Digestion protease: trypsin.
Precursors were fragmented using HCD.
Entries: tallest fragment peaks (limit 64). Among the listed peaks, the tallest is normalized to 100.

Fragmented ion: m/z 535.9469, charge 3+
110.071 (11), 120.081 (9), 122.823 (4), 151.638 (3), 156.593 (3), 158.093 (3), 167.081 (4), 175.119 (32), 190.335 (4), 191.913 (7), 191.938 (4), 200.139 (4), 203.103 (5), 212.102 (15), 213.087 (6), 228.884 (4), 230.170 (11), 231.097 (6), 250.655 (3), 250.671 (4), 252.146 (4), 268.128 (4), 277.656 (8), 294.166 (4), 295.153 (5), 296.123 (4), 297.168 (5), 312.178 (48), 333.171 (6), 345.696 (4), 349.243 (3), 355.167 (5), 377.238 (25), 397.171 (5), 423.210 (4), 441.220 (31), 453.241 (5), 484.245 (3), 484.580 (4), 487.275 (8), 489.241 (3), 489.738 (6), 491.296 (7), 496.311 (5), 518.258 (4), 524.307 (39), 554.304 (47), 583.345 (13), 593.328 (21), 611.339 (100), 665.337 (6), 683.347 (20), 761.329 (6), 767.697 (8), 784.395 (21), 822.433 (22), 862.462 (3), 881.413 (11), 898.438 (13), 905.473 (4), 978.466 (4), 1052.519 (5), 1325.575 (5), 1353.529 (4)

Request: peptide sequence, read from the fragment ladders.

The neutral mass calculated from the precursor m/z 535.9469 and charge 3+ is 1604.819 Da.

Here is the y series, read from the C-terminus and starting from water plus a proton (19.018):
y1 175.119: +156.101 = R
y2 312.178: +137.059 = H
y3 441.220: +129.042 = E
y4 554.304: +113.084 = L/I
y5 683.347: +129.043 = E
y6 784.395: +101.048 = T
y7 898.438: +114.043 = N
Intact peptide (MH+) less the final y ion: 707.39 = an unread stretch

Reading the b ions from the N-terminus, with a proton (1.007) as the start:
b1 377.238: +376.231 = F with the terminal +229.16
b2 524.307: +147.069 = F
b3 611.339: +87.032 = S
b5 822.433: +211.094 = maybe N + P; order not shown
b7 1052.519: +230.086 = maybe E + T; order not shown

Given the precursor mass, the b ion at 611.339 and the y ion at 898.438 break bonds that are 97.06 apart: P

The peptide [TMT6plex]-FFSPNTEIEHR is the match, with a theoretical mass of 1604.815 Da. Note that the steps do not separate L from I.

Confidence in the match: 99%
Fragment matches:
imm. H 110.071
imm. F 120.081
y2^2 156.593
y1-NH3 158.093
y1 175.119
int TE-CO 203.103
int PN 212.102
int TE-H2O 213.087
intact tag 230.170
int TE 231.097
y4^2 277.656
y2-H2O 294.166
y2-NH3 295.153
y2 312.178
y5-H2O^2 333.171
a1 349.243
b1 377.238
y3-H2O 423.210
y3 441.220
y8-H2O^2 489.241
y8-NH3^2 489.738
a2 496.311
b2 524.307
y4 554.304
a3 583.345
b3-H2O 593.328
b3 611.339
y5-H2O 665.337
y5 683.347
y6 784.395
b5 822.433
y7-NH3 881.413
y7 898.438
b6-H2O 905.473
y8-NH3 978.466
b7 1052.519